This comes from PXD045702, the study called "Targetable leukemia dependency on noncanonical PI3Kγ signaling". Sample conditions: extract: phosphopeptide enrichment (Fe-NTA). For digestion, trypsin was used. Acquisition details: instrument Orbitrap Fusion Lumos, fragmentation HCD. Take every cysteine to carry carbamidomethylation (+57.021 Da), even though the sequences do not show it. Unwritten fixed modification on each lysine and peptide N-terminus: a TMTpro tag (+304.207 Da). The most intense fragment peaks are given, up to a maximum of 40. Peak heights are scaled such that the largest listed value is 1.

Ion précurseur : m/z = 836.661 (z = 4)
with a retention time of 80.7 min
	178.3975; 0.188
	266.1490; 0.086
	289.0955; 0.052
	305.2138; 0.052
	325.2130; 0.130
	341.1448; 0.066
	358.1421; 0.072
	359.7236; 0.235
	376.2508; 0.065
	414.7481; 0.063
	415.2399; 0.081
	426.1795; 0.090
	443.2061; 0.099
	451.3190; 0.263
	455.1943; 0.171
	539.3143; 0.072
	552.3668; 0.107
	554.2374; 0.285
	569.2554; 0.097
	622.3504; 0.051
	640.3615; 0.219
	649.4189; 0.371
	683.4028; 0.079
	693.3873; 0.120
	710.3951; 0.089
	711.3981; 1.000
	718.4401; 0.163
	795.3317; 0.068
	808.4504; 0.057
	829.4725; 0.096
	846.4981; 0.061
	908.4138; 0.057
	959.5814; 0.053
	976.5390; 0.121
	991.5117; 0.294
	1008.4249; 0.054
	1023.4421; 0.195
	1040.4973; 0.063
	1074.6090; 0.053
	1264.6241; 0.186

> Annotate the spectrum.
y1 (451.3190) | y2 (552.3668) | y3 (649.4189) | y3²⁺ (325.2130) | y15²⁺ (1040.4973) | b1 (376.2508) | b2 (539.3143) | b3 (640.3615) | b4 (711.3981) | b5 (808.4504) | b7 (976.5390) | b9 (1264.6241) | y4-H3PO4 (718.4401) | y4-H3PO4²⁺ (359.7236) | y5-H3PO4 (846.4981) | y6-H3PO4 (959.5814) | y7-H3PO4 (1074.6090) | y15-H3PO4²⁺ (991.5117) | b3-H2O (622.3504) | b4-H2O (693.3873) | a4 (683.4028) | internal-APP (266.1490) | internal-CQ (289.0955) | internal-PEN (341.1448) | internal-PME (358.1421) | internal-PPAC (426.1795) | internal-PPME (455.1943) | internal-PPACQ (554.2374) | internal-PENLD (569.2554) | whole tag (305.2138)

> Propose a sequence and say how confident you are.
AYTAPPACQPPMEPENLDLQS[Phospho]PTK (confidence 0.99)

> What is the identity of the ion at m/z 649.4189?
m/z 649.4189 is assigned as y3, that is, the last 3 residues (PTK), charge 1+.

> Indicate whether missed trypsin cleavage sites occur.
No, none.